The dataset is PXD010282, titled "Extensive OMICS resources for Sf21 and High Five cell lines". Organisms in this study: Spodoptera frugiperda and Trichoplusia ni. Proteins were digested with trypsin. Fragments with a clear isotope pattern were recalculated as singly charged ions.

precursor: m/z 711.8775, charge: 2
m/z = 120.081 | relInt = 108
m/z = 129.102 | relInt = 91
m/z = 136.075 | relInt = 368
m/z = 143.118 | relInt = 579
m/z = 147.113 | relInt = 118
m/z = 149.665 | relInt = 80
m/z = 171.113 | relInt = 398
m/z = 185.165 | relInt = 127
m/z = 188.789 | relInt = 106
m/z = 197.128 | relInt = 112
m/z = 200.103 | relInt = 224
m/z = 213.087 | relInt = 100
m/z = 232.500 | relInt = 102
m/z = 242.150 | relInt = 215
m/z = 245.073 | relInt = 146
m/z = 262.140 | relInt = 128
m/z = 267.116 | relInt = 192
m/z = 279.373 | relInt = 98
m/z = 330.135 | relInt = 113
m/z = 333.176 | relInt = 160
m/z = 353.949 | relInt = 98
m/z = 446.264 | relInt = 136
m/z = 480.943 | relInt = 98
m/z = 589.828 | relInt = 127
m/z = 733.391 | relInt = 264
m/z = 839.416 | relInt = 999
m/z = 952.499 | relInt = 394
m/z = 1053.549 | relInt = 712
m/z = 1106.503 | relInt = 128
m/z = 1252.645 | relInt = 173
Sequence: GIAQTIYTEIADK
Assignment confidence: 0.99
Error: +0.2 ppm; Explained intensity: 70%; Backbone bonds with an ion: 9 of 12; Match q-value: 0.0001; Residues whose order the peaks leave open: G1-I2, Y7-E9
Matched peaks:
y_1	147.113
y_2	262.140
y_3	333.176
y_4	446.264
y_7	839.416
y_8	952.499
y_9	1053.549
y_11	1252.645
b_2	171.113
b_3	242.150
y_1-H2O	129.102
a_2	143.118
internal AQ	200.103
imm. Y	136.075